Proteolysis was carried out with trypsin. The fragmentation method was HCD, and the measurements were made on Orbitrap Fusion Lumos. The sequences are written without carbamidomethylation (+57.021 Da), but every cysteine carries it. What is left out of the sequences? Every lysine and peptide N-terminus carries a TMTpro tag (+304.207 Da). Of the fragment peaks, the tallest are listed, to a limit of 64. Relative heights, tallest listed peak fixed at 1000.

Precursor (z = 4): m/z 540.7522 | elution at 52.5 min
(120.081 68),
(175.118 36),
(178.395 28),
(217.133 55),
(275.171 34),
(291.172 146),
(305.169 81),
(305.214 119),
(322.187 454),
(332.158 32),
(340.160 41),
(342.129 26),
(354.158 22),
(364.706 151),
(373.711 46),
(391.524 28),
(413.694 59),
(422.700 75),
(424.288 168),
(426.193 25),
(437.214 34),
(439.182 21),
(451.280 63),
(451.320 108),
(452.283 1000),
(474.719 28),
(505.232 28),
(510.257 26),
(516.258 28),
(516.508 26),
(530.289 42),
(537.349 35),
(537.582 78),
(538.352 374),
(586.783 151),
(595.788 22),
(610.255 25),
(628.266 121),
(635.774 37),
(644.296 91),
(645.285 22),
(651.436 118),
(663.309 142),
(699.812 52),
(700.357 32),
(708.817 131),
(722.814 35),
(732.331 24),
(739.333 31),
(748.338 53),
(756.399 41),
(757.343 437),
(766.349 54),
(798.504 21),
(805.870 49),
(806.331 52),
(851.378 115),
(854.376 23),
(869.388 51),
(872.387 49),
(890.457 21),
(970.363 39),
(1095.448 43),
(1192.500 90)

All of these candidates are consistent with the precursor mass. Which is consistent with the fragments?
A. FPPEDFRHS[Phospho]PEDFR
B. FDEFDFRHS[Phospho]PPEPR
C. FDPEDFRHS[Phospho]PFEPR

Pick A, FPPEDFRHS[Phospho]PEDFR. Matching b and y ions: 9 for A, 2 for B and 2 for C.

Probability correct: 99%
Fragment assignments: 120.081 (imm. F), 175.118 (y1), 305.214 (cleaved tag), 322.187 (y2), 332.158 (y5++), 342.129 (internal PED), 424.288 (a1), 437.214 (y3), 439.182 (internal PPED), 452.283 (b1), 516.258 (precursor-H3PO4++++), 516.508 (precursor-H3PO4++++ isotope), 586.783 (y9-H3PO4++), 635.774 (y9++), 644.296 (y10-H3PO4++), 663.309 (y5), 700.357 (b9-H3PO4++), 708.817 (y11-H3PO4++), 732.331 (y6-H3PO4), 757.343 (y12-H3PO4++), 805.870 (y13-H3PO4++), 806.331 (y12++), 869.388 (y7-H3PO4), 890.457 (b5)